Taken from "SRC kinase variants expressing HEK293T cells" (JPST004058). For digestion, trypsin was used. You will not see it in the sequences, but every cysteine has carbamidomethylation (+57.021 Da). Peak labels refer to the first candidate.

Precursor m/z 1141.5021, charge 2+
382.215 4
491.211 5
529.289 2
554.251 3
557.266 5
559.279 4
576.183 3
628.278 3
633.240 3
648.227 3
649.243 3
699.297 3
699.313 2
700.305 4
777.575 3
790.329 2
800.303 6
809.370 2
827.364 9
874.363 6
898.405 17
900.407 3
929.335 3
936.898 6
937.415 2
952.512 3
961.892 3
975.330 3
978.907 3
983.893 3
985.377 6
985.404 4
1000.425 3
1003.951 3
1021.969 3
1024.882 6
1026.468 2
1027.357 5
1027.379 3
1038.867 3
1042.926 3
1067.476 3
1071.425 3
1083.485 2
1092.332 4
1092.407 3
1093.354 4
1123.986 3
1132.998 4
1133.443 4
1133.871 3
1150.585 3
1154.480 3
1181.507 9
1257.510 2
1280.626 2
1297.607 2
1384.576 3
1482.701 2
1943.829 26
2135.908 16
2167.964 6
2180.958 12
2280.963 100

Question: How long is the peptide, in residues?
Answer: Residue count: 20.

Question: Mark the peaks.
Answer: 491.211 is y(4); 557.266 is b(5); 576.183 is internal-FY(+79.97)GQ; 628.278 is y(5); 699.313 is y(6); 800.303 is b(6); 809.370 is y(7)-H2O; 827.364 is y(7); 898.405 is y(8); 936.898 is y(16)++; 985.377 is b(8); 1003.951 is b(18)++; 1021.969 is y(18)++; 1026.468 is y(9); 1083.485 is y(10); 1132.998 is precursor-NH3++; 1181.507 is b(10)-H2O; 1297.607 is y(12); 1384.576 is b(12); 1482.701 is y(14); 1943.829 is y(17); 2135.908 is b(19)

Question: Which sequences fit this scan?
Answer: {"(-17.03)-QQVAFY(+79.97)GQTLGQAQAHSQEQ": "very high"}

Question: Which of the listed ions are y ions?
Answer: y4, y5, y6, y7, y8, y9, y10, y12, y14, y16, y17 and y18.